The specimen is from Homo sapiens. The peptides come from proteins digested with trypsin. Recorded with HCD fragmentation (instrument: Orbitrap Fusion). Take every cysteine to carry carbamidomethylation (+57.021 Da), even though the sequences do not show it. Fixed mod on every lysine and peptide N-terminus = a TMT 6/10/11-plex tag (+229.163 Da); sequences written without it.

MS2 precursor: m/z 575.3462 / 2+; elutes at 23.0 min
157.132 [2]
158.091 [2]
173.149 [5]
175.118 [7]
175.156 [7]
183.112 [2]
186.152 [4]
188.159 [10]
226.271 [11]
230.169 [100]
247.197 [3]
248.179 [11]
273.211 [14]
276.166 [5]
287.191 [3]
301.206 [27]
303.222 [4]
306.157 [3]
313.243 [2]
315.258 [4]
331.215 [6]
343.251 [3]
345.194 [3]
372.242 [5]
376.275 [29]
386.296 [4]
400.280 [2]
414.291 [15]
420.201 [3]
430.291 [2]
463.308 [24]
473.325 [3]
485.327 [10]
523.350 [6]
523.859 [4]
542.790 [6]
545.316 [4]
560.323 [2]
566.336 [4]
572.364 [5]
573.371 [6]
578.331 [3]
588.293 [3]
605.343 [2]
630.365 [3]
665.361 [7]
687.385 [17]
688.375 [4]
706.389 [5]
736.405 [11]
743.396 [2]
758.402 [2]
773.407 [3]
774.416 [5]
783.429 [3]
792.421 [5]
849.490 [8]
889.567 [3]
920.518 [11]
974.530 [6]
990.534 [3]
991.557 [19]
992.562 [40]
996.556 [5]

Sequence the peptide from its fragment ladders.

Charge 2+ and m/z 575.3462 put the neutral mass of the precursor at 1148.678 Da.

y series, read from the C-terminus, beginning at water plus a proton (19.018):
y1 376.275: +357.257 = K(+229.16)
y2 463.308: +87.033 = S
y3 578.331: +115.023 = possibly D
y4 665.361: +87.030 = S
y5 736.405: +71.044 = A
y6 849.490: +113.085 = L/I
MH+ - last y ion: 300.20 = A with the terminal +229.16

The b ladder begins at 1.007 (a proton) and is read from the N-terminus:
b1 301.206: +300.199 = A with the terminal +229.16
b2 414.291: +113.085 = L/I
b3 485.327: +71.036 = A
b4 572.364: +87.037 = S
b5 687.385: +115.021 = possibly D
b6 774.416: +87.031 = S
Last b ion to MH+ minus water: 357.26 = K(+229.16)

Combined: ALAS[115.021]SK. These steps give only the mass of each gap. Each L may be isoleucine.

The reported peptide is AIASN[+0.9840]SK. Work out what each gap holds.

115.021 Da is N[+0.9840], whose residues add up to 115.027.
Whole peptide: calculated 1148.681 Da, measured 1148.678.

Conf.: confident
Fragment matches: intact tag at 230.169; y1 at 376.275; b1 at 301.206; y2 at 463.308; b5 at 687.385; b2 at 414.291; a1 at 273.211; y5 at 736.405; b3 at 485.327; y6 at 849.490; y4 at 665.361; b6 at 774.416; b4 at 572.364; p-H2O^2 at 566.336; a2 at 386.296; y3 at 578.331; y3-H2O at 560.323